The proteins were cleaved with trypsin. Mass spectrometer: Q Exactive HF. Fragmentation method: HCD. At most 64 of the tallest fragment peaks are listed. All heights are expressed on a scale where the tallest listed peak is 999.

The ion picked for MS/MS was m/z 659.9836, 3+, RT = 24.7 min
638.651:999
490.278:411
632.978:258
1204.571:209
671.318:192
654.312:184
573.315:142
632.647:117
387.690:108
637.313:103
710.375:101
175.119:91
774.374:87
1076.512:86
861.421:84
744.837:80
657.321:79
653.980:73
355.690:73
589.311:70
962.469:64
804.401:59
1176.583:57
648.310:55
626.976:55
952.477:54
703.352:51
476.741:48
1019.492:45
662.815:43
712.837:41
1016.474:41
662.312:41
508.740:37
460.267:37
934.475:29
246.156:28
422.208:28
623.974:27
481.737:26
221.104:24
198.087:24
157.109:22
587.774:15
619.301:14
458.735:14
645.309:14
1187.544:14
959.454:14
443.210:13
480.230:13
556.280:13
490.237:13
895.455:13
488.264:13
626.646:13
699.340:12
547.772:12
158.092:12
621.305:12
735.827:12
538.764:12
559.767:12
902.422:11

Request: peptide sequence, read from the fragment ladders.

Converting the precursor at m/z 659.9836 (3+) to neutral mass gives 1976.929 Da.

y ladder from the C-terminus, baseline water + proton = 19.018:
y1 175.119: +156.101 = R
y2 246.156: +71.037 = A
y4 490.278: +244.122 = a gap that fits F + P, or L/I + M (order open)
y5 637.313: +147.035 = M(+15.99)
y6 774.374: +137.061 = H
y8 959.454: +185.080 = a gap that fits A + N, or G + Q (order open)
y9 1016.474: +57.020 = G
From the last y ion to the intact peptide (MH+): 961.46 = an open gap

b ions read from the N-terminal end; the starting point is a proton (1.007):
b ion 460.267: +459.260 = an open gap
b ion 589.311: +129.044 = E
b ion 703.352: +114.041 = a gap consistent with N, or G + G
b ion 804.401: +101.049 = T
b ion 861.421: +57.020 = G
b ion 962.469: +101.048 = T
b ion 1019.492: +57.023 = G
b ion 1076.512: +57.020 = G
b ion 1204.571: +128.059 = Q

From these steps alone: <gap 459.260>E<gap 114.041>TGTGGQHM(ox)<gap 244.122>AR.

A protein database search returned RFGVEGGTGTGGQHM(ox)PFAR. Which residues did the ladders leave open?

The gap of 459.260 is RFGV, calculated 459.259.
The gap of 114.041 is GG, calculated 114.043.
The gap of 244.122 is PF, calculated 244.121.
Calculated mass 1976.928 Da; observed 1976.929 Da.

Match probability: 0.99
Labelled peaks: 175.119: y1+, 246.156: y2+, 490.278: y4+, 637.313: y5+, 774.374: y6+, 387.690: y6++, 959.454: y8+, 480.230: y8++, 1016.474: y9+, 508.740: y9++, 587.774: y11++, 460.267: b4+, 589.311: b5+, 703.352: b7+, 804.401: b8+, 861.421: b9+, 962.469: b10+, 481.737: b10++, 1019.492: b11+, 1076.512: b12+, 538.764: b12++, 1204.571: b13+, 671.318: b14++, 744.837: b15++, 157.109: y1-H2O+, 158.092: y1-NH3+, 573.315: y5-CH4SO+, 710.375: y6-CH4SO+, 355.690: y6-CH4SO++, 443.210: y7-NH3++, 895.455: y8-CH4SO+, 952.477: y9-CH4SO+, 476.741: y9-CH4SO++, 422.208: b9-H2O++, 1187.544: b13-NH3+, 662.312: b14-H2O++, 735.827: b15-H2O++, 934.475: a10+, 1176.583: a13+, 638.651: p-CH4SO+++, 653.980: p-H2O+++, 654.312: p-NH3+++, 662.815: b14-H2O++ isotope